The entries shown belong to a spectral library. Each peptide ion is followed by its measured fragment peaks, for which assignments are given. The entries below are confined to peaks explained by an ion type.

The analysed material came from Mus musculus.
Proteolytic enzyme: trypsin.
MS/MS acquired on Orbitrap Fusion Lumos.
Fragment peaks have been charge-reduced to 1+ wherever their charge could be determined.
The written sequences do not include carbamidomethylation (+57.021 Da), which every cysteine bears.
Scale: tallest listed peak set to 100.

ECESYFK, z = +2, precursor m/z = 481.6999
120.080: 12 F immonium; 129.102: 30 y1-H2O;
130.086: 13 y1-NH3; 136.076: 19 Y immonium;
147.113: 45 y1; 223.108: 5 SY-CO internal;
251.102: 4 SY internal; 272.069: 69 b2-H2O;
276.171: 3 y2-H2O; 290.079: 5 b2;
294.180: 51 y2; 401.112: 13 b3-H2O;
417.177: 11 y6^2; 457.244: 34 y3;
488.145: 10 b4-H2O; 544.275: 90 y4;
655.306: 44 y5-H2O; 673.318: 100 y5;
833.348: 15 y6
Certainty: almost certain